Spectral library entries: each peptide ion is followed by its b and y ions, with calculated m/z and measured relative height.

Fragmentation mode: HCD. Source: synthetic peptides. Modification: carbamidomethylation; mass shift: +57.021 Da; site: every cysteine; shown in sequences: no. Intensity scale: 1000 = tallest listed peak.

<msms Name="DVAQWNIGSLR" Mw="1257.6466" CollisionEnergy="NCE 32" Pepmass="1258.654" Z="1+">
<mzs>1143.627 175.119 414.198 714.321 827.405 432.257 215.103 600.278 845.463 286.140 545.341 1044.558 288.203 659.383</mzs>
<intensities>1000 428 271 203 192 151 131 116 109 93 84 77 77 65</intensities>
<ann>"y10" "y1" "b4" "b6" "b7" "y4" "b2" "b5" "y7" "b3" "y5" "y9" "y2" "y6"</ann>
</msms>

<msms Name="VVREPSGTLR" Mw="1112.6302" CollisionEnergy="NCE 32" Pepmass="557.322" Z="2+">
<mzs>630.357 175.119 759.400 939.526 826.442 355.245 484.288 458.254 199.144 725.394 507.788 288.203 533.304 668.373 413.725</mzs>
<intensities>1000 929 514 443 396 289 219 178 164 140 89 80 76 75 59</intensities>
<ann>"y6" "y1" "y7" "b9" "b8" "b3" "b4" "y8++" "b2" "b7" "y9++" "y2" "y5" "b6" "b8++"</ann>
</msms>

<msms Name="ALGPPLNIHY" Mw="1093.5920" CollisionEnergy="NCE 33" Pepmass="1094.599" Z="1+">
<mzs>853.457 319.140 776.466 910.478 913.525 663.382 546.267 756.404 432.224 549.340 242.150 436.255 339.203 1023.562 185.128 659.351 182.081</mzs>
<intensities>1000 764 574 571 508 490 342 322 222 198 153 123 102 77 51 34 18</intensities>
<ann>"y7" "y2" "b8" "y8" "b9" "b7" "y4" "y6" "y3" "b6" "b3" "b5" "b4" "y9" "b2" "y5" "y1"</ann>
</msms>

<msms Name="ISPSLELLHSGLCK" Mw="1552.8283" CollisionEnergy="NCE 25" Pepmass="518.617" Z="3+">
<mzs>677.363 720.879 201.123 628.837 585.321 701.340 564.281 814.424 528.779 927.508 464.258 147.113</mzs>
<intensities>1000 291 181 161 77 43 40 16 12 12 12 9</intensities>
<ann>"y12++" "y13++" "b2" "y11++" "y10++" "y6" "y5" "y7" "y9++" "y8" "y8++" "y1"</ann>
</msms>

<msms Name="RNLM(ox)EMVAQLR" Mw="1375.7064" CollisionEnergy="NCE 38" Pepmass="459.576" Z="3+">
<mzs>487.299 586.367 660.313 384.235 175.119 531.271 416.262 791.354 271.151 266.139 717.408 288.203 846.450 330.660</mzs>
<intensities>1000 931 805 623 450 283 221 168 164 163 157 135 96 78</intensities>
<ann>"y4" "y5" "b5" "b3" "y1" "b4" "y3" "b6" "b2" "b4++" "y6" "y2" "y7" "b5++"</ann>
</msms>

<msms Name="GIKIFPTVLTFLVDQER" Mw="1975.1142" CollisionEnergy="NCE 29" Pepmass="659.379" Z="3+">
<mzs>646.315 759.400 547.247 906.468 1007.516 856.529 432.220 559.360 757.461 535.834 1120.600 969.613 175.119 1070.661 412.292 485.310 1217.729 428.768 304.162 453.738 299.208 504.261 380.203 171.113 609.368 379.234 323.661 1330.813 665.910 656.413 328.710 560.803</mzs>
<intensities>1000 704 505 488 388 388 215 169 131 116 107 104 90 80 71 64 63 52 46 35 26 22 21 19 19 17 15 13 12 10 10 8</intensities>
<ann>"y5" "y6" "y4" "y7" "y8" "b8" "y3" "b5" "b7" "b10++" "y9" "b9" "y1" "b10" "b4" "b9++" "b11" "b8++" "y2" "y7++" "b3" "y8++" "y6++" "b2" "b11++" "b7++" "y5++" "b12" "b12++" "b6" "b6++" "y9++"</ann>
</msms>

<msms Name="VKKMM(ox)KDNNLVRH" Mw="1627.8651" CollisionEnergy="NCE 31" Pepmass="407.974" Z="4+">
<mzs>411.246 156.077 312.178 510.606 553.278 524.330 467.908 496.257 498.273 262.669 637.311 228.171 638.373 701.358 752.416 319.690 867.443 206.127 376.712 609.820 369.188</mzs>
<intensities>1000 330 310 277 246 198 139 111 81 80 61 52 47 46 41 41 38 35 31 27 22</intensities>
<ann>"y3" "y1" "y2" "y12+++" "b9++" "y4" "y11+++" "b8++" "y8++" "y4++" "y10++" "b2" "y5" "y11++" "y6" "y5++" "y7" "y3++" "y6++" "b10++" "b9+++"</ann>
</msms>